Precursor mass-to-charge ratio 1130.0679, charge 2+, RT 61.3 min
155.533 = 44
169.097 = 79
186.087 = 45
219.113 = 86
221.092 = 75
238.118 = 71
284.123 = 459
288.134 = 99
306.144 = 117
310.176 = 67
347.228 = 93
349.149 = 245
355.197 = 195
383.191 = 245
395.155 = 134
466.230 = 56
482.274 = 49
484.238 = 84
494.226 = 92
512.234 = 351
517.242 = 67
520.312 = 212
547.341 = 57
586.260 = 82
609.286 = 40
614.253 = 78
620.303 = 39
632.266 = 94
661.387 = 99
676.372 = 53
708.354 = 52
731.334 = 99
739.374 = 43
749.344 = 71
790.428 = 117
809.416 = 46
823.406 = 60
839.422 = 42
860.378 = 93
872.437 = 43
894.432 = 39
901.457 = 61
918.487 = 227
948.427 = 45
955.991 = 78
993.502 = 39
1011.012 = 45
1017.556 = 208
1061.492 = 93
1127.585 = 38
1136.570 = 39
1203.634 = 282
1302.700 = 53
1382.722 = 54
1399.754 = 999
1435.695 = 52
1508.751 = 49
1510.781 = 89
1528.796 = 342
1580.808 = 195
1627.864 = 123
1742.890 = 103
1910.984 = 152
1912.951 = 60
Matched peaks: 1399.754 [y(12)]; 284.123 [int. PAD]; 512.234 [int. PADVE]; 1528.796 [y(13)]; 1203.634 [y(10)]; 383.191 [int. PADV]; 349.149 [b(3)]; 918.487 [y(8)]; 1017.556 [y(9)]; 1910.984 [y(17)]; 1627.864 [y(14)]; 790.428 [y(7)]; 1742.890 [y(15)]; 661.387 [y(6)]; 731.334 [b(7)]; 632.266 [b(6)]; 347.228 [y(3)]; 860.378 [b(8)]; 1510.781 [y(13)-H2O]; 169.097 [int. PA]; 955.991 [y(17)++]; 614.253 [b(6)-H2O]; 221.092 [b(2)]; 517.242 [b(5)]; 901.457 [y(8)-NH3]; 547.341 [y(5)]; 1382.722 [y(12)-NH3]; 1302.700 [y(11)]; 482.274 [int. PVWV]; 186.087 [int. GQ]; 1011.012 [y(18)-H2O++]; 739.374 [int. PVWVQE]; 609.286 [int. PADVEP]
Candidates, best first:
1) YGQPADVEPVWVQENSLTVK - 0.99
Formula: C102H155N25O33; Monoisotopic mass: 2258.1219 Da; Error: -0.3 ppm; Bonds covered: 14 of 19; Protein: 4Fe-4S ferredoxin, iron-sulfur binding protein (Moth_1170, Q2RJA5); Position in protein: 185-204; Taxon: Moorella thermoacetica

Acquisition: In terms of species, the sample is from Moorella thermoacetica ATCC 39073. Sample details: strain: ATCC 39073; material: spores; treatment: sporulation at 55 °C; medium: meat liver agar; extract: total spore protein extract. The proteins underwent trypsin digestion. MS instrument: Exactive Plus | fragmentation: HCD.